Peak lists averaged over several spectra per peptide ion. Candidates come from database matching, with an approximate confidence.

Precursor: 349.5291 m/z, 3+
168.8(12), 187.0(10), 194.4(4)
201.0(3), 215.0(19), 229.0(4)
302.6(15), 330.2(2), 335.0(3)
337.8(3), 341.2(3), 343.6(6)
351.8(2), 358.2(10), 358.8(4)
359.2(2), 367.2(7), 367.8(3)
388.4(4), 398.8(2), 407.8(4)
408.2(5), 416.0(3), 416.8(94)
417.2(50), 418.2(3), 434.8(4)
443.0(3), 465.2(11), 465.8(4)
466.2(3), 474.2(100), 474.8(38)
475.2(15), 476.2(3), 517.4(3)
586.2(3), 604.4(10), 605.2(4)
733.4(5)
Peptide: VDVESELKK, probability 99%
Chemical formula: C45H79N11O17
Calculated mass: 1045.5655 Da
Cleavages seen: 6 of 8
Source protein: Adenylosuccinate synthetase isozyme 1 (adss1, Q6NSN5)
Stretches of unproven order: L7-K9
Annotated peaks: 474.2 [y8^2+] | 416.8 [y7^2+] | 215.0 [b2] | 302.6 [y5^2+] | 465.2 [y8-18^2+] | 187.0 [a2] | 358.2 [y6-18^2+] | 604.4 [y5] | 367.2 [y6^2+] | 733.4 [y6] | 388.4 [y3] | 517.4 [y4] | 330.2 [b6^2+]

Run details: This one is from Danio rerio. Fragmentation method: CID. Expect fragment mass errors of up to 0.5 m/z.